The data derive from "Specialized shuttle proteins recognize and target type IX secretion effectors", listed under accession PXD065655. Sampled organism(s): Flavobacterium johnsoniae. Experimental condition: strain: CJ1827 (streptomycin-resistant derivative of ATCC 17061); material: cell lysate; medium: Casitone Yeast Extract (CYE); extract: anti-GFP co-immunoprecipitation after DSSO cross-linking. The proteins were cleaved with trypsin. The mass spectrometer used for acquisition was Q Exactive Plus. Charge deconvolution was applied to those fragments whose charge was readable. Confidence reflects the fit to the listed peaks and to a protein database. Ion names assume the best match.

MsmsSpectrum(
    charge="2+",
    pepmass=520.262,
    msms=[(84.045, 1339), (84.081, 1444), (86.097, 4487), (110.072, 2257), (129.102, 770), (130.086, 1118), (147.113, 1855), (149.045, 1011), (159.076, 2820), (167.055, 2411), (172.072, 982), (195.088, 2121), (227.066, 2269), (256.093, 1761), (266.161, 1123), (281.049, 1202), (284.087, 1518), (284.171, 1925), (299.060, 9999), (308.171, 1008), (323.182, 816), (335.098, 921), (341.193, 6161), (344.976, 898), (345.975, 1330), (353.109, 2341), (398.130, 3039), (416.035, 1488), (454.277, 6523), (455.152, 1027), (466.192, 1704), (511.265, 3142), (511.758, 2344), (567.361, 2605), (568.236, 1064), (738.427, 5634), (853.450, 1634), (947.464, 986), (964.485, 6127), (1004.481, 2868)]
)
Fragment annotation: 147.113 y1; 284.171 y2; 341.193 y3; 454.277 y4; 567.361 y5; 738.427 y7; 853.450 y8; 129.102 y1-H2O; 130.086 y1-NH3; 266.161 y2-H2O; 323.182 y3-H2O; 284.087 b2-H2O; 455.152 b4-H2O; 568.236 b5-H2O; 159.076 a1; 172.072 int GN; 195.088 int GH; 308.171 int LGH; 84.081 imm. K-NH3; 86.097 imm. L/I; 110.072 imm. H
Rank 1: E[+57.0215]DGNILGHK (medium) / [+57.0215]-EDGNILGHK (very low) / ED[+57.0215]GNILGHK (very low)
Species: Aequorea victoria | Observed mass: 1038.509 Da